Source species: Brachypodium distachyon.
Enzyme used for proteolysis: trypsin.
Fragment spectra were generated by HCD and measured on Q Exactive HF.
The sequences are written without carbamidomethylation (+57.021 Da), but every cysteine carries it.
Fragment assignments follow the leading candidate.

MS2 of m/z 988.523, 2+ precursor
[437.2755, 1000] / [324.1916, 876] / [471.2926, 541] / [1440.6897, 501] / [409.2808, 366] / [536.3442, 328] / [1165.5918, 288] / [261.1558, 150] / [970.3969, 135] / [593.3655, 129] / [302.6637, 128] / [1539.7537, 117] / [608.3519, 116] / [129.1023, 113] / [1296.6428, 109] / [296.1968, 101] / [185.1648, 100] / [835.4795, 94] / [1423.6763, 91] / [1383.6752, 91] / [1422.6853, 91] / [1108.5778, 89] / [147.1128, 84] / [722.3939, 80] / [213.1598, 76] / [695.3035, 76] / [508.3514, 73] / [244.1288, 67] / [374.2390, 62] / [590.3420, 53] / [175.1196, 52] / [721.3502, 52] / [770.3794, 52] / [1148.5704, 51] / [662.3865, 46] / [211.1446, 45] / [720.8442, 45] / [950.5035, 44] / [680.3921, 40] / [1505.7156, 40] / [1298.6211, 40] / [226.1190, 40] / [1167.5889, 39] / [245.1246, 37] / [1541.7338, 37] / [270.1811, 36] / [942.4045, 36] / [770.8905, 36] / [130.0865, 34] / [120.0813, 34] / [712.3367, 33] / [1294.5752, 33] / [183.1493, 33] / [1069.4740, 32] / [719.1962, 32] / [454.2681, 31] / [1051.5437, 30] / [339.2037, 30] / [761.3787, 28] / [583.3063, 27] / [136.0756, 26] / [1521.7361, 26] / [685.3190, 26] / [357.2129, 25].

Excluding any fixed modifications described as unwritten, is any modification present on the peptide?
Yes, it is modified: cyclisation to pyroglutamate on the N-terminus.

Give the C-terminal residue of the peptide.
Lysine, symbol K.

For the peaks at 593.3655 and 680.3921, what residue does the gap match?
Delta = 87.0266; match: serine (S) (residue mass 87.0320).

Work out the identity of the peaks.
147.1128 y1 +K | 261.1558 y2 +N | 374.2390 y3 +L | 471.2926 y4 +P | 608.3519 y5 +H | 722.3939 y6 +N | 835.4795 y7 +L | 950.5035 y8 +D | 1051.5437 y9 +T | 1108.5778 y10 +G | 1165.5918 y11 +G | 583.3063 y11²⁺ | 1296.6428 y12 +M | 1383.6752 y13 +S | 1440.6897 y14 +G | 720.8442 y14²⁺ | 1539.7537 y15 +V | 770.3794 y15²⁺ | 324.1916 b3 +(-17.03)-QIV | 437.2755 b4 +L | 536.3442 b5 +V | 593.3655 b6 +G | 680.3921 b7 +S | 129.1023 y1-H2O | 130.0865 y1-NH3 | 244.1288 y2-NH3 | 357.2129 y3-NH3 | 454.2681 y4-NH3 | 1148.5704 y11-NH3 | 1422.6853 y14-H2O | 1423.6763 y14-NH3 | 712.3367 y14-NH3²⁺ | 1521.7361 y15-H2O | 761.3787 y15-H2O²⁺ | 662.3865 b7-H2O | 296.1968 a3 | 409.2808 a4 | 508.3514 a5 | 183.1493 internal PL-CO | 185.1648 internal IV-CO | 211.1446 internal PL | 213.1598 internal IV | 270.1811 internal LVG | 721.3502 y14²⁺ iso1

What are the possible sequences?
(-17.03)-QIVLVGSMGGTDLNHPLNK
Match probability: 99%

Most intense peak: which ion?
The signal at m/z 437.2755 corresponds to b4, namely the first 4 residues (QIVL), charge 1+.

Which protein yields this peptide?
NAD(P)-binding domain-containing protein (LOC100824992, I1HMZ2), residues 165 to 183.

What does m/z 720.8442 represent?
Ion y14²⁺ is the peak at m/z 720.8442: the last 14 residues (GSMGGTDLNHPLNK), charge 2+.

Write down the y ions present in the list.
y1, y2, y3, y4, y5, y6, y7, y8, y9, y10, y11, y12, y13, y14 and y15.